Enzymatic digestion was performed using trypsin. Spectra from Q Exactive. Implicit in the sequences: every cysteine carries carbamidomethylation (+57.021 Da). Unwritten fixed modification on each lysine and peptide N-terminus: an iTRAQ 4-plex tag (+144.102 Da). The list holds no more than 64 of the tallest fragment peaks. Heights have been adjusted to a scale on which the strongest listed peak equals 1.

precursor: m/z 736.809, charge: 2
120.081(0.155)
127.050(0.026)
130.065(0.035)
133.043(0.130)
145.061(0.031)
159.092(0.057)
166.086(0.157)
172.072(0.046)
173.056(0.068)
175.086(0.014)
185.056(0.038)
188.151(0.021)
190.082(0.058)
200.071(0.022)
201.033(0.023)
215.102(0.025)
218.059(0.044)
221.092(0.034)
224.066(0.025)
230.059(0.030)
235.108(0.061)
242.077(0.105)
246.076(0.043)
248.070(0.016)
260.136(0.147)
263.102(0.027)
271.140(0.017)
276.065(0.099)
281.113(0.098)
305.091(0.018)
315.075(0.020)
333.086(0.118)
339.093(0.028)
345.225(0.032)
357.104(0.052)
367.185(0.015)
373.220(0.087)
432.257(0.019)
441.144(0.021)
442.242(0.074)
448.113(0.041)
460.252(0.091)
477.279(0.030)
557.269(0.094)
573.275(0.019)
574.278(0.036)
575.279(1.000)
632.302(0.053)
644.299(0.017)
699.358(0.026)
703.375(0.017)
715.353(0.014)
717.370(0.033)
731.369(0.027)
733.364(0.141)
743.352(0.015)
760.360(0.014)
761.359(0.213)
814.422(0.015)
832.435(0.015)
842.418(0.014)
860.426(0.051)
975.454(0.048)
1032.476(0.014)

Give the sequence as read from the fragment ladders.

The precursor has m/z 736.809 and charge 2+, which gives a neutral mass of 1471.603 Da.

y ladder from the C-terminus, baseline water + proton = 19.018:
y1 166.086: +147.068 = F
y2 281.113: +115.027 = D
y3 441.144: +160.031 = C(+57.02)
Gap between the last y ion and the whole peptide (MH+): 1031.47 = a gap (residues unknown)

From the N-terminus, the b series, with one proton (1.007) as its origin:
b1 260.136: +259.129 = D with the terminal +144.10
b2 373.220: +113.084 = L/I
b3 460.252: +87.032 = S
b4 575.279: +115.027 = D
b5 761.359: +186.080 = W
b6 860.426: +99.067 = V
b7 975.454: +115.028 = D
b8 1032.476: +57.022 = G
Mass difference, last b ion to MH+ minus H2O: 422.12 = a gap (residues unknown)

The matching sequence is DLSDWVDGCDF, which has a calculated mass of 1471.605 Da. These steps cannot tell L from I.

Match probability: 99%
Ions assigned: 166.086 = y1, 281.113 = y2, 441.144 = y3, 260.136 = b1, 373.220 = b2, 460.252 = b3, 575.279 = b4, 761.359 = b5, 860.426 = b6, 975.454 = b7, 1032.476 = b8, 263.102 = y2-H2O, 442.242 = b3-H2O, 557.269 = b4-H2O, 743.352 = b5-H2O, 842.418 = b6-H2O, 345.225 = a2, 432.257 = a3, 733.364 = a5, 832.435 = a6, 145.061 = int(DG-CO), 173.056 = int(DG), 215.102 = int(VD), 218.059 = int(GC), 248.070 = int(CD-CO), 276.065 = int(CD), 333.086 = int(DGC), 448.113 = int(DGCD), 120.081 = Imm-F, 133.043 = Imm-C(cam), 159.092 = Imm-W